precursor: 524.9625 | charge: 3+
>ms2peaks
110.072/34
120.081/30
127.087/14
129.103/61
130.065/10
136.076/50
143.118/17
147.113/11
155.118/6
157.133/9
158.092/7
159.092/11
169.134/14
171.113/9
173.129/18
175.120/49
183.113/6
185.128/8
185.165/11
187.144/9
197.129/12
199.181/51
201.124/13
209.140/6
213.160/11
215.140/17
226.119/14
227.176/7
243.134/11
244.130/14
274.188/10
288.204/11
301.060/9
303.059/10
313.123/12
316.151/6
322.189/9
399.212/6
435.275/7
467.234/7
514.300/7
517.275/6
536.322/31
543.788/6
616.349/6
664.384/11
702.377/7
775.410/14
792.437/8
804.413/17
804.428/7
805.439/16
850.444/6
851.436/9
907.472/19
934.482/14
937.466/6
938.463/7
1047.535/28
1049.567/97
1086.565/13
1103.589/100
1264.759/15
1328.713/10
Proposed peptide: IIDKPVDQQTLFR, probability 50% or ILDKPVDQQTLFR, probability 50%
I/L variants: identical fragment masses.
Neutral mass: 1571.866 Da
Peak annotations, taking the likeliest candidate:
y1 175.120
y2 322.189
y3 435.275
y4 536.322
y5 664.384
y6 792.437
y7 907.472
y9 1103.589
y10^2+ 616.349
b2 227.176
y1-17 158.092
y6-17 775.410
y9-17 1086.565
y9-17^2+ 543.788
y11-18 1328.713
a2 199.181
imm F 120.081

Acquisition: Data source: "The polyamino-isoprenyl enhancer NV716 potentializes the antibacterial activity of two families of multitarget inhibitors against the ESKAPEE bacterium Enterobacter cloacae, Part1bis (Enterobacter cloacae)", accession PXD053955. Sample source (organism): Enterobacter cloacae. Sample conditions: strain: ATCC 23355; material: cell lysate; extract: streptavidin enrichment of click-labelled proteins. For digestion, trypsin was used. Instrument = Q Exactive Plus. Processing: isotope clusters collapsed and converted to charge 1; other peaks left as measured.